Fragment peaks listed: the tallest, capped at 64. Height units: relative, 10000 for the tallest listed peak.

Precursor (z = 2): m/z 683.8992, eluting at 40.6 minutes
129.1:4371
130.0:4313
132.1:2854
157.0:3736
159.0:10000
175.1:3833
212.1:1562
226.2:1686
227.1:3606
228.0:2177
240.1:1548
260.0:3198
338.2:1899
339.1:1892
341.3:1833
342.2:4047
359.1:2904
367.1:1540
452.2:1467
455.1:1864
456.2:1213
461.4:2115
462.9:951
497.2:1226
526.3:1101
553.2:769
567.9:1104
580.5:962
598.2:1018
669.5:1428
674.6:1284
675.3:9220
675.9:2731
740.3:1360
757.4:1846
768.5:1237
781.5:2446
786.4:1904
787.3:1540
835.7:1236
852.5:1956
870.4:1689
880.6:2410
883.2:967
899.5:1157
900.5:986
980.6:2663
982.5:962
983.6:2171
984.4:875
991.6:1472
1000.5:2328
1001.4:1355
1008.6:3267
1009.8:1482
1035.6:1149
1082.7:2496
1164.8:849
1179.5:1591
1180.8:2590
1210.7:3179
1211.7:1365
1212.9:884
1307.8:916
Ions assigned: [(129.1, "a1"), (175.1, "y1"), (341.3, "y3-H2O"), (342.2, "y3-NH3"), (359.1, "y3"), (553.2, "b10^2"), (675.3, "precursor-H2O^2"), (757.4, "y7"), (781.5, "b7"), (852.5, "y8-H2O or a8"), (870.4, "y8"), (880.6, "b8"), (980.6, "a9"), (983.6, "y9"), (991.6, "b9-NH3"), (1008.6, "b9"), (1009.8, "b9+i"), (1082.7, "y10"), (1210.7, "y11"), (1211.7, "y11+i")]
Interpretation: RQVLLNGVQPSR, 0.99
Modified residues: none
Mass error: -0.2 ppm
Share of listed intensity explained: 40%
Bonds covered: 10 of 11
Taxon: Bos taurus
Precursor neutral mass: 1365.784 Da
Order not shown by the fragments: N6-G7

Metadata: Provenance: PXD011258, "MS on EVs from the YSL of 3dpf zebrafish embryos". The sample analysed here came from Danio rerio. Protease used: trypsin. Instrument: LTQ Orbitrap, HCD. MS2 resolution: low (0.5 m/z tolerance).